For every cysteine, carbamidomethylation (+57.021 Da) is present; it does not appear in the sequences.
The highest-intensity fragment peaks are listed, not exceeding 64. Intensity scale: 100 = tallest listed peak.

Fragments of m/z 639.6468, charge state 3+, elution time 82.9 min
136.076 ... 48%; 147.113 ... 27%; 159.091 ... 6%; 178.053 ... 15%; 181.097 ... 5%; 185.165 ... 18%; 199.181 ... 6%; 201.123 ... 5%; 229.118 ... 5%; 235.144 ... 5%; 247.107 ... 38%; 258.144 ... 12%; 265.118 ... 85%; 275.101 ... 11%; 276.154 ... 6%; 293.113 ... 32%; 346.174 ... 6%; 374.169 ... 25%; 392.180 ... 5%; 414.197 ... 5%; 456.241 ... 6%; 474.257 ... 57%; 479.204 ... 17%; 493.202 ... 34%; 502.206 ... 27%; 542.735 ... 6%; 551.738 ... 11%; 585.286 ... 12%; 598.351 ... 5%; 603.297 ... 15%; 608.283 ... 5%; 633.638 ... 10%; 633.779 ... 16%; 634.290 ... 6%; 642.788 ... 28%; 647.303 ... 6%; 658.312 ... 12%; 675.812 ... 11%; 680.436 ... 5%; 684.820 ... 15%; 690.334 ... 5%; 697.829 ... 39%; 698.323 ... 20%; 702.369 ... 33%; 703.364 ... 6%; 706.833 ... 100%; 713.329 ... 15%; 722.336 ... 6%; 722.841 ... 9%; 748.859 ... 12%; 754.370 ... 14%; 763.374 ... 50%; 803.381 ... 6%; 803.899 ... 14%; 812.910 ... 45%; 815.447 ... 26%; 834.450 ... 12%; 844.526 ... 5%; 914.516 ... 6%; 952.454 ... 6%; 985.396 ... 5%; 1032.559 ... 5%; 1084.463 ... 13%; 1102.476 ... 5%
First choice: EYVLPSFEVIVEPTEK plus a potassium ion in place of a proton (+37.956 Da), site not determined (good, 90%)
From protein: Complement C3 (C3, P01024) | Position in protein: 226-241 | Taxon: Homo sapiens
Labelled peaks:
* 136.076 = Y immonium
* 147.113 = y(1)
* 229.118 = y(4)-NH3++
* 258.144 = y(2)-H2O
* 265.118 = a(2)
* 275.101 = b(2)-H2O
* 276.154 = y(2)
* 293.113 = b(2)
* 374.169 = b(3)-H2O
* 392.180 = b(3)
* 456.241 = y(4)-H2O
* 474.257 = y(4)
* 585.286 = y(5)-H2O
* 603.297 = y(5)
* 633.638 = prec-H2O+++
* 658.312 = y(11)++
* 697.829 = y(12)-H2O++
* 698.323 = y(12)-NH3++
* 702.369 = y(6)
* 706.833 = y(12)++
* 754.370 = y(13)-H2O++
* 763.374 = y(13)++
* 803.899 = y(14)-H2O++
* 812.910 = y(14)++
* 815.447 = y(7)
* 914.516 = y(8)
* 985.396 = b(8)-H2O
* 1084.463 = b(9)-H2O
* 1102.476 = b(9)

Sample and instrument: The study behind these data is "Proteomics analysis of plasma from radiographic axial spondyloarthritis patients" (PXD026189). The sample comes from Homo sapiens. Sample details: material: depleted plasma; time: baseline; treatment: none (pre-treatment); clinical group: axial spondyloarthritis, responder. The proteins underwent trypsin digestion. Instrument of acquisition: Q Exactive HF.